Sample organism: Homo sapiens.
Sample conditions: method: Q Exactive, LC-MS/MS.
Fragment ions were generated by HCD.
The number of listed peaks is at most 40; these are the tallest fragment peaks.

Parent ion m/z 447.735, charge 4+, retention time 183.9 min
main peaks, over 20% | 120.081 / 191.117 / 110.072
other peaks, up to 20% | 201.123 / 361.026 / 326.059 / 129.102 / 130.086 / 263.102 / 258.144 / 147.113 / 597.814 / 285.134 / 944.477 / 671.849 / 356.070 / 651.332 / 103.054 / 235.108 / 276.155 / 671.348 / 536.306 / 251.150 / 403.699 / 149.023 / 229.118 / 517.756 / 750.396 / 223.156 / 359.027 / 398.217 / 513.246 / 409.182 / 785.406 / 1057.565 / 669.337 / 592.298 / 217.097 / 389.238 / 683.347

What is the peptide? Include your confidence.
AFDLFHIGHVDFLEK (confidence 0.99)

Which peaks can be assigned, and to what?
110.072 [immonium H], 120.081 [immonium F], 129.102 [y1-H2O+], 130.086 [y1-NH3+], 147.113 [y1+], 191.117 [a2+], 201.123 [internal-DL-CO], 223.156 [internal-HI-CO], 229.118 [internal-DL], 235.108 [internal-FD-CO], 251.150 [internal-HI], 258.144 [y2-H2O+], 263.102 [internal-FD], 276.155 [y2+], 285.134 [internal-FH], 389.238 [y3+], 398.217 [internal-LFH], 409.182 [internal-GHVD], 513.246 [internal-DLFH], 536.306 [y4+], 597.814 [y10++], 651.332 [y5+], 671.348 [y11++], 671.849 [y11++ 13C], 750.396 [y6+], 785.406 [y13++], 944.477 [y8+], 1057.565 [y9+]

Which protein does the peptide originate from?
Ethanolamine-phosphate cytidylyltransferase (PCYT2, Q99447), residues 221 to 235.

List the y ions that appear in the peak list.
y1, y2, y3, y4, y5, y6, y8, y9, y10, y11 and y13.

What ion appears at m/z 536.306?
The ion observed at m/z 536.306 is y4+. It represents the last 4 residues (FLEK), charge 1+.